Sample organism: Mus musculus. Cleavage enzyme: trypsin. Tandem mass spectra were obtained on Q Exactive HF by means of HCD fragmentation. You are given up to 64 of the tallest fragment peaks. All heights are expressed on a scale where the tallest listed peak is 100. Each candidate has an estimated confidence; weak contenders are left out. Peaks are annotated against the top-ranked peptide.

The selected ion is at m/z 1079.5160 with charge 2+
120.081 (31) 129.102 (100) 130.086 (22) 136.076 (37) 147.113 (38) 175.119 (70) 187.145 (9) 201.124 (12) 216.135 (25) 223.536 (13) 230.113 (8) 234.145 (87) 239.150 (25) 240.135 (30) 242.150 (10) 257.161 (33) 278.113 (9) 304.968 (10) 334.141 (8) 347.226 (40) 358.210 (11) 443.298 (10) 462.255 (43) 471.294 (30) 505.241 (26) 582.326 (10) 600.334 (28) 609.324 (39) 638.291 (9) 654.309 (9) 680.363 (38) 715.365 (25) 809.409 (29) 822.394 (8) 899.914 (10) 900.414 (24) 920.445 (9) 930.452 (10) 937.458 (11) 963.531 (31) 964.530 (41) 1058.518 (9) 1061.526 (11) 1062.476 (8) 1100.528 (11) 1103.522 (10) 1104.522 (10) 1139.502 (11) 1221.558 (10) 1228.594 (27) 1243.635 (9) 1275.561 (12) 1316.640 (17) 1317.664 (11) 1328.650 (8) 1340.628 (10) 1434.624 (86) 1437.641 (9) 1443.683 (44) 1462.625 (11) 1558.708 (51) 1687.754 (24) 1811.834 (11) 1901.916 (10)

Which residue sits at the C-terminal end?
It is lysine (K).

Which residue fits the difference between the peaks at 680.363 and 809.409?
The separation is 129.046, consistent with glutamate (E) at residue mass 129.043.

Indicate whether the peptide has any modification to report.
Yes, deamidation on N6.

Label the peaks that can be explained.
{"120.081": "imm(F)", "129.102": "y(1)-H2O", "130.086": "y(1)-NH3", "136.076": "imm(Y)", "147.113": "y(1)", "201.124": "internal-IS", "216.135": "y(2)-H2O", "230.113": "internal-QT", "234.145": "y(2)", "239.150": "b(2)-H2O", "240.135": "b(2)-NH3", "257.161": "b(2)", "334.141": "internal-AFD", "347.226": "y(3)", "358.210": "b(3)", "443.298": "a(4)", "462.255": "y(4)", "471.294": "b(4)", "582.326": "b(5)-H2O", "600.334": "b(5)", "609.324": "y(5)", "680.363": "y(6)", "715.365": "b(6)", "809.409": "y(7)", "920.445": "y(8)-NH3", "930.452": "b(8)", "937.458": "y(8)", "1058.518": "b(10)", "1100.528": "y(9)", "1221.558": "b(11)", "1228.594": "y(11)", "1443.683": "y(13)", "1558.708": "y(14)", "1687.754": "y(15)", "1811.834": "b(16)"}

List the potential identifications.
KQTIEN[Deamidated]SQGAYQEAFDISK
How sure: 99%

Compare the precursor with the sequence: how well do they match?
The mass error is -2.4 ppm, as the calculated m/z is 1079.5186.

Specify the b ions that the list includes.
b2, b3, b4, b5, b6, b8, b10, b11 and b16.

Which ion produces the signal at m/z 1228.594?
It is y(11) at m/z 1228.594: the last 11 residues (GAYQEAFDISK), charge 1+.

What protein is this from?
14-3-3 protein theta (Ywhaq, P68254), residues 139 to 157.